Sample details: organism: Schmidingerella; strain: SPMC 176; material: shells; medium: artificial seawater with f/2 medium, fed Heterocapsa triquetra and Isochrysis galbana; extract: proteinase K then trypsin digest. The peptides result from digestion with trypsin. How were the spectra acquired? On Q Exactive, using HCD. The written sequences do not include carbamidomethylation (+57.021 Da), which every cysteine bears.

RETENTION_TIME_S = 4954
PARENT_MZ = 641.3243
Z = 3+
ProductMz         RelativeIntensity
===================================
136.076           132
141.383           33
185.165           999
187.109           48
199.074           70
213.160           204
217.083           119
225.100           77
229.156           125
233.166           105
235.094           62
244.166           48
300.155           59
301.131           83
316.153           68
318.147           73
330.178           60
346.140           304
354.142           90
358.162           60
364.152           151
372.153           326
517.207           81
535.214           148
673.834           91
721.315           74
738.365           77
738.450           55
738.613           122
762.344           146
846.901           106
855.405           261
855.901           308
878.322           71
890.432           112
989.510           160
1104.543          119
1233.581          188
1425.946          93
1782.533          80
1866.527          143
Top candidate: LVDTFLEDVKNLYHSE
P(correct): 0.99
Modifications: none | Precursor error: +2.2 ppm | Cleavages seen: 10 of 15 | Neutral mass: 1920.951 Da | Residues the ladder does not order: L1-V2, D3-F5, N11-L12, S15-E16
Ion assignments:
  136.08 imm. Y
  185.17 a2
  213.16 b2
  217.08 y2-H2O
  225.10 internal HS
  235.09 y2
  301.13 internal YH
  316.15 internal VDT
  346.14 internal DTF-H2O
  354.14 y3-H2O
  358.16 internal LED
  364.15 internal DTF
  372.15 y3
  517.21 y4-H2O
  535.21 y4
  673.83 y11++
  738.37 y12-H2O++
  762.34 y6
  846.90 y14-NH3++
  855.41 y14++
  855.90 y14++ isotope
  890.43 y7
  989.51 y8
  1104.54 y9
  1233.58 y10